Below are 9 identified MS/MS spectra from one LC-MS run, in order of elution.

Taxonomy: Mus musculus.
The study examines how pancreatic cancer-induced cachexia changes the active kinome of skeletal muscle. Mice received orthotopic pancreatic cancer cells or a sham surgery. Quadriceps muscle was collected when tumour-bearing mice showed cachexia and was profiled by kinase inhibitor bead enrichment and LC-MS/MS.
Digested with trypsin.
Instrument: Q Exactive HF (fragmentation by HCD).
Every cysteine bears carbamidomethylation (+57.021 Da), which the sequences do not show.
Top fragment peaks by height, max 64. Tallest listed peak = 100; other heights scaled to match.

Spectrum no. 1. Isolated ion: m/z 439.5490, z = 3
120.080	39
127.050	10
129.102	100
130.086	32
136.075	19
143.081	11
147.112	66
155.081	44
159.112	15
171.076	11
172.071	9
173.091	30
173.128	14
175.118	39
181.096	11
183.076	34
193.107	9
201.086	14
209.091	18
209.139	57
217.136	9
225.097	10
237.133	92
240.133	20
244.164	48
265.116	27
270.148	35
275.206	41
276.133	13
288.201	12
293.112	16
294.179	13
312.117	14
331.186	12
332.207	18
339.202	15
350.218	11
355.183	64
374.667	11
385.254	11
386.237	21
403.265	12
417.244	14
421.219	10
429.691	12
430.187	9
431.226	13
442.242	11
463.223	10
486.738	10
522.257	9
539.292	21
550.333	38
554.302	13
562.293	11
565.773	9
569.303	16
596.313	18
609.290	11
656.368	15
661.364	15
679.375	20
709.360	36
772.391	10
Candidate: VSSAAEHNSSSLK (prob. 0.90)
Intensity explained: 18% | Protein's organism: Mus musculus | Neutral mass: 1315.625 Da | Order not fixed by the main ion series: A5-E6, H7-L12
Ions assigned:
120.080	39	unknown
127.050	10	unknown
129.102	100	y1-H2O
130.086	32	y1-NH3
136.075	19	unknown
143.081	11	unknown
147.112	66	y1
155.081	44	unknown
159.112	15	a2
171.076	11	unknown
172.071	9	unknown
173.091	30	unknown
173.128	14	unknown
175.118	39	unknown
181.096	11	unknown
183.076	34	unknown
193.107	9	unknown
201.086	14	unknown
209.091	18	unknown
209.139	57	unknown
217.136	9	unknown
225.097	10	unknown
237.133	92	unknown
240.133	20	unknown
244.164	48	unknown
265.116	27	unknown
270.148	35	unknown
275.206	41	unknown
276.133	13	unknown
288.201	12	unknown
293.112	16	unknown
294.179	13	unknown
312.117	14	unknown
331.186	12	unknown
332.207	18	unknown
339.202	15	unknown
350.218	11	unknown
355.183	64	unknown
374.667	11	unknown
385.254	11	unknown
386.237	21	unknown
403.265	12	unknown
417.244	14	unknown
421.219	10	unknown
429.691	12	unknown
430.187	9	unknown
431.226	13	unknown
442.242	11	unknown
463.223	10	unknown
486.738	10	y9(2+)
522.257	9	y10(2+)
539.292	21	unknown
550.333	38	unknown
554.302	13	unknown
562.293	11	unknown
565.773	9	y11(2+)
569.303	16	unknown
596.313	18	unknown
609.290	11	y12(2+)
656.368	15	unknown
661.364	15	unknown
679.375	20	unknown
709.360	36	unknown
772.391	10	y7

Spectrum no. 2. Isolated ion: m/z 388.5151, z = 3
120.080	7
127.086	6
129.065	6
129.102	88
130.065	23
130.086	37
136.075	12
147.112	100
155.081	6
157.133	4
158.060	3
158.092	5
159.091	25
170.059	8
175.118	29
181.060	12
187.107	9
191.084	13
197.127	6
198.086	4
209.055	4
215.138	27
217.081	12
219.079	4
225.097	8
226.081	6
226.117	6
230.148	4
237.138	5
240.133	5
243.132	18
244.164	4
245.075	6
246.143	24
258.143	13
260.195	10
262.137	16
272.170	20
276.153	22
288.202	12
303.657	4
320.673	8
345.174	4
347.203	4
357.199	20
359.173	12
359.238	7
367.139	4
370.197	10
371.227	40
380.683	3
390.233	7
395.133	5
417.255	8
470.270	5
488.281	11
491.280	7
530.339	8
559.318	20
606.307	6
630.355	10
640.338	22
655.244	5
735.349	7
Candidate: QNWEDTKDK (prob. 0.99)
Intensity explained: 43% | Neutral mass: 1162.523 Da | Order not fixed by the main ion series: Q1-W3
Ions assigned:
120.080	7	unknown
127.086	6	unknown
129.065	6	unknown
129.102	88	y1-H2O
130.065	23	unknown
130.086	37	y1-NH3
136.075	12	unknown
147.112	100	y1
155.081	6	unknown
157.133	4	unknown
158.060	3	unknown
158.092	5	unknown
159.091	25	W immonium
170.059	8	unknown
175.118	29	unknown
181.060	12	unknown
187.107	9	y3-NH3(2+)
191.084	13	unknown
197.127	6	unknown
198.086	4	unknown
209.055	4	unknown
215.138	27	unknown
217.081	12	unknown
219.079	4	unknown
225.097	8	b2-H2O
226.081	6	b2-NH3
226.117	6	unknown
230.148	4	unknown
237.138	5	y4-H2O(2+)
240.133	5	unknown
243.132	18	unknown
244.164	4	unknown
245.075	6	unknown
246.143	24	y4(2+)
258.143	13	unknown
260.195	10	unknown
262.137	16	y2
272.170	20	unknown
276.153	22	unknown
288.202	12	unknown
303.657	4	y5(2+)
320.673	8	unknown
345.174	4	int DTK
347.203	4	unknown
357.199	20	unknown
359.173	12	y6-H2O(2+)
359.238	7	unknown
367.139	4	unknown
370.197	10	unknown
371.227	40	unknown
380.683	3	unknown
390.233	7	y3
395.133	5	unknown
417.255	8	unknown
470.270	5	unknown
488.281	11	unknown
491.280	7	y4
530.339	8	unknown
559.318	20	unknown
606.307	6	y5
630.355	10	unknown
640.338	22	unknown
655.244	5	b5-H2O
735.349	7	y6

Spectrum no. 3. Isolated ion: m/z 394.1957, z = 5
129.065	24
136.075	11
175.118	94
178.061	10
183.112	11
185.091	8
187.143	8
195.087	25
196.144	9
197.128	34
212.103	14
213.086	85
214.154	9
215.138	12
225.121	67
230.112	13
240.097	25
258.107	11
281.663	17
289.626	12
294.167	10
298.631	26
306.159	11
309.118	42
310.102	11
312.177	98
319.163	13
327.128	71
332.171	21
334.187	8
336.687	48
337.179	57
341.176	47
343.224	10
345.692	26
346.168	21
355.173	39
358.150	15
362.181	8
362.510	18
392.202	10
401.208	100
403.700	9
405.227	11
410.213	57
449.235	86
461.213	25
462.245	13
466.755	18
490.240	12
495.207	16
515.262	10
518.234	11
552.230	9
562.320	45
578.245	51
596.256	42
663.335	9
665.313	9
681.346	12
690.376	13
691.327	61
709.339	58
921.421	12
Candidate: GHYHTIPDNLEQLHHR (prob. 0.99)
Intensity explained: 78% | Neutral mass: 1965.942 Da | Order not fixed by the main ion series: G1-H2
Ions assigned:
129.065	24	unknown
136.075	11	Y immonium
175.118	94	y1
178.061	10	unknown
183.112	11	unknown
185.091	8	int PD-CO
187.143	8	int TI-CO
195.087	25	b2
196.144	9	unknown
197.128	34	int TI-H2O
212.103	14	unknown
213.086	85	int PD
214.154	9	unknown
215.138	12	int TI
225.121	67	y3(2+)
230.112	13	int EQ-CO
240.097	25	int EQ-H2O
258.107	11	int EQ
281.663	17	y4(2+)
289.626	12	b5-H2O(2+)
294.167	10	y2-H2O
298.631	26	b5(2+)
306.159	11	unknown
309.118	42	unknown
310.102	11	unknown
312.177	98	y2
319.163	13	unknown
327.128	71	int PDN
332.171	21	unknown
334.187	8	unknown
336.687	48	unknown
337.179	57	y5-NH3(2+)
341.176	47	unknown
343.224	10	unknown
345.692	26	y5(2+)
346.168	21	b6-H2O(2+)
355.173	39	b6(2+)
358.150	15	b3
362.181	8	unknown
362.510	18	unknown
392.202	10	unknown
401.208	100	y6-H2O(2+)
403.700	9	b7(2+)
405.227	11	unknown
410.213	57	y6(2+)
449.235	86	y3
461.213	25	b8(2+)
462.245	13	unknown
466.755	18	y7(2+)
490.240	12	unknown
495.207	16	b4
515.262	10	y8-NH3(2+)
518.234	11	b9(2+)
552.230	9	unknown
562.320	45	y4
578.245	51	b5-H2O
596.256	42	b5
663.335	9	unknown
665.313	9	unknown
681.346	12	a6
690.376	13	y5
691.327	61	b6-H2O
709.339	58	b6
921.421	12	b8

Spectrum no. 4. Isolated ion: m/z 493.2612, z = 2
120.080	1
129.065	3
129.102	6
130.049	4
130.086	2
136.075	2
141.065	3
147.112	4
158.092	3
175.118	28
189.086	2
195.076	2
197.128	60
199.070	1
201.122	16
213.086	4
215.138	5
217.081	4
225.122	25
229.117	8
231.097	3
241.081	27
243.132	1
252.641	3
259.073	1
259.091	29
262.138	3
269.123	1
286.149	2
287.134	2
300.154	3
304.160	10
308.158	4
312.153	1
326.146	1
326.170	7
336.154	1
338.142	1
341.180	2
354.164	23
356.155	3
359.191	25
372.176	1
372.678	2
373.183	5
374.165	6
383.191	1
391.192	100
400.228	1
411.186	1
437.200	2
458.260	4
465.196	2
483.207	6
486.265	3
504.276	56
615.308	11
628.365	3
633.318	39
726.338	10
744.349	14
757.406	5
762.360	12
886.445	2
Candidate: VEEGIVPDK (prob. 0.90)
Intensity explained: 13% | Protein's organism: Mus musculus | Neutral mass: 984.508 Da | Order not fixed by the main ion series: G4-I5
Ions assigned:
120.080	1	unknown
129.065	3	unknown
129.102	6	y1-H2O
130.049	4	unknown
130.086	2	y1-NH3
136.075	2	unknown
141.065	3	unknown
147.112	4	y1
158.092	3	unknown
175.118	28	unknown
189.086	2	unknown
195.076	2	unknown
197.128	60	unknown
199.070	1	unknown
201.122	16	a2
213.086	4	unknown
215.138	5	unknown
217.081	4	unknown
225.122	25	unknown
229.117	8	b2
231.097	3	unknown
241.081	27	unknown
243.132	1	unknown
252.641	3	unknown
259.073	1	unknown
259.091	29	unknown
262.138	3	y2
269.123	1	unknown
286.149	2	unknown
287.134	2	unknown
300.154	3	unknown
304.160	10	unknown
308.158	4	unknown
312.153	1	unknown
326.146	1	unknown
326.170	7	unknown
336.154	1	unknown
338.142	1	unknown
341.180	2	y3-H2O
354.164	23	unknown
356.155	3	unknown
359.191	25	y3
372.176	1	unknown
372.678	2	unknown
373.183	5	unknown
374.165	6	unknown
383.191	1	unknown
391.192	100	unknown
400.228	1	unknown
411.186	1	unknown
437.200	2	unknown
458.260	4	y4
465.196	2	unknown
483.207	6	unknown
486.265	3	unknown
504.276	56	unknown
615.308	11	unknown
628.365	3	y6
633.318	39	unknown
726.338	10	unknown
744.349	14	unknown
757.406	5	y7
762.360	12	unknown
886.445	2	y8

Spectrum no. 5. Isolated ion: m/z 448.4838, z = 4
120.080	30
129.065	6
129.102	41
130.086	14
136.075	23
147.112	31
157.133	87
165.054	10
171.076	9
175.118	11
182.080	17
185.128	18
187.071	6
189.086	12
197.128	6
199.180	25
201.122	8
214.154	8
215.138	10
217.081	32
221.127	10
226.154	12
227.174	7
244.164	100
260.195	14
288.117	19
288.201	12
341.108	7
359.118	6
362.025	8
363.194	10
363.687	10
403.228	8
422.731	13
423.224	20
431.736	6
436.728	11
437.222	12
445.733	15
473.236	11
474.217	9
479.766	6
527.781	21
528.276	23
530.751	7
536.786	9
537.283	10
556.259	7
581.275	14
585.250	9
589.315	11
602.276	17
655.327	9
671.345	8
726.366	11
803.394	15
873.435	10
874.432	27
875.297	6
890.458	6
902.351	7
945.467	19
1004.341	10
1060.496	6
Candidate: QLGHHIGFLSVQDDPK (prob. 0.90)
Intensity explained: 39% | Protein's organism: Mus musculus | Neutral mass: 1789.906 Da | Order not fixed by the main ion series: Q1-F8, L9-V11
Ions assigned:
120.080	30	F immonium
129.065	6	unknown
129.102	41	y1-H2O
130.086	14	y1-NH3
136.075	23	unknown
147.112	31	y1
157.133	87	unknown
165.054	10	unknown
171.076	9	unknown
175.118	11	unknown
182.080	17	unknown
185.128	18	unknown
187.071	6	unknown
189.086	12	unknown
197.128	6	unknown
199.180	25	unknown
201.122	8	unknown
214.154	8	a2
215.138	10	unknown
217.081	32	unknown
221.127	10	unknown
226.154	12	y2-H2O
227.174	7	unknown
244.164	100	y2
260.195	14	unknown
288.117	19	unknown
288.201	12	unknown
341.108	7	unknown
359.118	6	int QDD
362.025	8	unknown
363.194	10	b7-H2O(2+)
363.687	10	b7-NH3(2+)
403.228	8	unknown
422.731	13	unknown
423.224	20	unknown
431.736	6	unknown
436.728	11	b8-H2O(2+)
437.222	12	b8-NH3(2+)
445.733	15	b8(2+)
473.236	11	unknown
474.217	9	y4
479.766	6	unknown
527.781	21	unknown
528.276	23	unknown
530.751	7	unknown
536.786	9	b10-H2O(2+)
537.283	10	b10-H2O(2+) M+1
556.259	7	b5-NH3
581.275	14	unknown
585.250	9	y5-NH3
589.315	11	unknown
602.276	17	y5
655.327	9	unknown
671.345	8	unknown
726.366	11	b7-NH3
803.394	15	unknown
873.435	10	b8-NH3
874.432	27	unknown
875.297	6	unknown
890.458	6	b8
902.351	7	unknown
945.467	19	unknown
1004.341	10	unknown
1060.496	6	unknown

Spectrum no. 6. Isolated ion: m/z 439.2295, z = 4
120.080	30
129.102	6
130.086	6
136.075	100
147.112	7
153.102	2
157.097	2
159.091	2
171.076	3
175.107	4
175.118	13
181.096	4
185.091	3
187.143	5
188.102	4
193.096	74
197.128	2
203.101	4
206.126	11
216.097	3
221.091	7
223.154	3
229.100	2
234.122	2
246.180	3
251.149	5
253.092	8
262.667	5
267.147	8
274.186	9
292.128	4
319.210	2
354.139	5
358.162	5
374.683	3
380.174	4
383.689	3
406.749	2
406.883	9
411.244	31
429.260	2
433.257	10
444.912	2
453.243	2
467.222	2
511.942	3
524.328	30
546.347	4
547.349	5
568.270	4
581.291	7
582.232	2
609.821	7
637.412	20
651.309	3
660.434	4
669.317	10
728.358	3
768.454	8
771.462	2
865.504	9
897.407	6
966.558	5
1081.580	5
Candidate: GYTTIHDTPMLLHVR (prob. 0.99)
Intensity explained: 71% | Protein's organism: Mus musculus | Neutral mass: 1752.889 Da | Order not fixed by the main ion series: G1-Y2, T3-I5
Ions assigned:
120.080	30	unknown
129.102	6	unknown
130.086	6	unknown
136.075	100	Y immonium
147.112	7	unknown
153.102	2	unknown
157.097	2	unknown
159.091	2	unknown
171.076	3	unknown
175.107	4	int TT-CO
175.118	13	y1
181.096	4	unknown
185.091	3	int TT-H2O
187.143	5	unknown
188.102	4	unknown
193.096	74	a2
197.128	2	unknown
203.101	4	int TT
206.126	11	y3(2+)
216.097	3	unknown
221.091	7	b2
223.154	3	int IH-CO
229.100	2	int PM
234.122	2	unknown
246.180	3	unknown
251.149	5	int IH
253.092	8	int HD
262.667	5	y4(2+)
267.147	8	unknown
274.186	9	y2
292.128	4	unknown
319.210	2	y5(2+)
354.139	5	int HDT
358.162	5	unknown
374.683	3	unknown
380.174	4	unknown
383.689	3	unknown
406.749	2	unknown
406.883	9	y10(3+)
411.244	31	y3
429.260	2	unknown
433.257	10	y7(2+)
444.912	2	unknown
453.243	2	int TTIH
467.222	2	int TIHD
511.942	3	y13(3+)
524.328	30	y4
546.347	4	unknown
547.349	5	unknown
568.270	4	unknown
581.291	7	unknown
582.232	2	unknown
609.821	7	y10(2+)
637.412	20	y5
651.309	3	unknown
660.434	4	unknown
669.317	10	unknown
728.358	3	unknown
768.454	8	y6
771.462	2	unknown
865.504	9	y7
897.407	6	unknown
966.558	5	y8
1081.580	5	y9

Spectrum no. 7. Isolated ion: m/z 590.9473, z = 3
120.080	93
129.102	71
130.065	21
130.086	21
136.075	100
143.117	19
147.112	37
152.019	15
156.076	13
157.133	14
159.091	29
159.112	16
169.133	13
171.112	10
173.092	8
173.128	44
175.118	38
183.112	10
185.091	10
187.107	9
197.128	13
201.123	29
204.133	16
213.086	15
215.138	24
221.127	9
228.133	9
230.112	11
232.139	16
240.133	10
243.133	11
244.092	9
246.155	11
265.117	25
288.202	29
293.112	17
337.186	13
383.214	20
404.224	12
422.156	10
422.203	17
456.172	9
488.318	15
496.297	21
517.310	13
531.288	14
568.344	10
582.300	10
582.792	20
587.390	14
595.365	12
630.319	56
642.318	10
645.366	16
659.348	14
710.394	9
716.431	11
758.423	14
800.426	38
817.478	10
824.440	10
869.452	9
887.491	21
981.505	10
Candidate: EDAGTYTFQVQNNVGK (prob. 0.90)
Intensity explained: 34% | Protein's organism: Mus musculus | Neutral mass: 1769.820 Da | Order not fixed by the main ion series: E1-Q9, N12-V14
Ions assigned:
120.080	93	F immonium
129.102	71	y1-H2O
130.065	21	unknown
130.086	21	y1-NH3
136.075	100	Y immonium
143.117	19	unknown
147.112	37	y1
152.019	15	unknown
156.076	13	unknown
157.133	14	unknown
159.091	29	unknown
159.112	16	unknown
169.133	13	unknown
171.112	10	unknown
173.092	8	unknown
173.128	44	unknown
175.118	38	unknown
183.112	10	unknown
185.091	10	unknown
187.107	9	y2-NH3
197.128	13	unknown
201.123	29	unknown
204.133	16	y2
213.086	15	unknown
215.138	24	unknown
221.127	9	unknown
228.133	9	unknown
230.112	11	int AGT
232.139	16	unknown
240.133	10	unknown
243.133	11	unknown
244.092	9	int DAG
246.155	11	unknown
265.117	25	unknown
288.202	29	unknown
293.112	17	unknown
337.186	13	unknown
383.214	20	unknown
404.224	12	unknown
422.156	10	unknown
422.203	17	unknown
456.172	9	b5-H2O
488.318	15	unknown
496.297	21	unknown
517.310	13	unknown
531.288	14	y5
568.344	10	unknown
582.300	10	unknown
582.792	20	unknown
587.390	14	unknown
595.365	12	unknown
630.319	56	unknown
642.318	10	y6-NH3
645.366	16	unknown
659.348	14	y6
710.394	9	unknown
716.431	11	unknown
758.423	14	y7
800.426	38	unknown
817.478	10	unknown
824.440	10	unknown
869.452	9	y8-NH3
887.491	21	unknown
981.505	10	unknown

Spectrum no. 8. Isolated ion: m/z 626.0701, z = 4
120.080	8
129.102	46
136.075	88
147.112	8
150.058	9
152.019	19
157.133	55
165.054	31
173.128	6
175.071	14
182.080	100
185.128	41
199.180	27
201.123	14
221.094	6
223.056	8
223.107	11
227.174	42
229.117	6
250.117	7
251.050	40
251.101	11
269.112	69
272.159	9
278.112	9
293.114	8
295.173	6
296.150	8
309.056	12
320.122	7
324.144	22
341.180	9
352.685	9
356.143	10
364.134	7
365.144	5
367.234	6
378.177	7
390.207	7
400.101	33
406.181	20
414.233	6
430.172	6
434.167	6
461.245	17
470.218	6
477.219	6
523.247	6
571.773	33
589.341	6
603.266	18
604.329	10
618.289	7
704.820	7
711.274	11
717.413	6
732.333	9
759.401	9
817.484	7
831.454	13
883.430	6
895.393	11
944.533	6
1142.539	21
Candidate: KYEVLALLYHEPPEDDKASQR (prob. 0.90)
Intensity explained: 19% | Protein's organism: Mus musculus | Neutral mass: 2500.251 Da | Order not fixed by the main ion series: K1-L7, L8-Y9, H10-E11, P13-D15, S19-R21
Ions assigned:
120.080	8	unknown
129.102	46	unknown
136.075	88	Y immonium
147.112	8	unknown
150.058	9	unknown
152.019	19	unknown
157.133	55	unknown
165.054	31	unknown
173.128	6	unknown
175.071	14	unknown
182.080	100	unknown
185.128	41	unknown
199.180	27	unknown
201.123	14	unknown
221.094	6	unknown
223.056	8	unknown
223.107	11	unknown
227.174	42	unknown
229.117	6	unknown
250.117	7	unknown
251.050	40	unknown
251.101	11	unknown
269.112	69	unknown
272.159	9	unknown
278.112	9	unknown
293.114	8	unknown
295.173	6	y5(2+)
296.150	8	unknown
309.056	12	unknown
320.122	7	unknown
324.144	22	unknown
341.180	9	unknown
352.685	9	y6(2+)
356.143	10	unknown
364.134	7	unknown
365.144	5	unknown
367.234	6	unknown
378.177	7	unknown
390.207	7	y3
400.101	33	unknown
406.181	20	unknown
414.233	6	unknown
430.172	6	unknown
434.167	6	unknown
461.245	17	y4
470.218	6	y12(3+)
477.219	6	unknown
523.247	6	y9(2+)
571.773	33	y10(2+)
589.341	6	y5
603.266	18	unknown
604.329	10	unknown
618.289	7	unknown
704.820	7	y12(2+)
711.274	11	unknown
717.413	6	unknown
732.333	9	unknown
759.401	9	unknown
817.484	7	b7
831.454	13	unknown
883.430	6	unknown
895.393	11	unknown
944.533	6	unknown
1142.539	21	y10

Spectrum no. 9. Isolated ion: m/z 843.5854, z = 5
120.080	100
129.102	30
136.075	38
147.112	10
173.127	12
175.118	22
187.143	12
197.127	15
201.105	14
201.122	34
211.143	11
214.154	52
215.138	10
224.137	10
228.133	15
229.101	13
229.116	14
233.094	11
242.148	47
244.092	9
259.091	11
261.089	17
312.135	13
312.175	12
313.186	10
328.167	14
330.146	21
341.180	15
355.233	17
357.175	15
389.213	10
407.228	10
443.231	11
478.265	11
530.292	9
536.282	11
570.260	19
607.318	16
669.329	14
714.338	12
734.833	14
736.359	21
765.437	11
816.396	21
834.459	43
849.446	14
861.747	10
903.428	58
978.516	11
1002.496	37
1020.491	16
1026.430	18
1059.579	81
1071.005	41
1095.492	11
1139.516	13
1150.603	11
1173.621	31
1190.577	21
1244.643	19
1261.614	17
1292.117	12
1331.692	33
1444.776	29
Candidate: LNEIDFYEAFMEEPMTIPDKPNSEEEIVSFVEEHR (prob. 0.90)
Intensity explained: 37% | Protein's organism: Mus musculus | Neutral mass: 4212.891 Da | Order not fixed by the main ion series: L1-N2, I4-A9, F10-E13, P14-I17, P18-I27
Ions assigned:
120.080	100	F immonium
129.102	30	unknown
136.075	38	Y immonium
147.112	10	unknown
173.127	12	unknown
175.118	22	y1
187.143	12	unknown
197.127	15	unknown
201.105	14	unknown
201.122	34	unknown
211.143	11	unknown
214.154	52	unknown
215.138	10	unknown
224.137	10	unknown
228.133	15	b2
229.101	13	unknown
229.116	14	unknown
233.094	11	unknown
242.148	47	unknown
244.092	9	unknown
259.091	11	unknown
261.089	17	unknown
312.135	13	int PMT-H2O
312.175	12	y2
313.186	10	unknown
328.167	14	unknown
330.146	21	int PMT
341.180	15	int PDK
355.233	17	unknown
357.175	15	b3
389.213	10	unknown
407.228	10	unknown
443.231	11	int PMTI
478.265	11	unknown
530.292	9	unknown
536.282	11	unknown
570.260	19	y4
607.318	16	unknown
669.329	14	y5
714.338	12	y18(3+)
734.833	14	unknown
736.359	21	unknown
765.437	11	unknown
816.396	21	y6
834.459	43	unknown
849.446	14	unknown
861.747	10	y22(3+)
903.428	58	y7
978.516	11	unknown
1002.496	37	y8
1020.491	16	unknown
1026.430	18	unknown
1059.579	81	unknown
1071.005	41	y18(2+)
1095.492	11	b9
1139.516	13	unknown
1150.603	11	unknown
1173.621	31	unknown
1190.577	21	unknown
1244.643	19	unknown
1261.614	17	unknown
1292.117	12	y22(2+)
1331.692	33	unknown
1444.776	29	unknown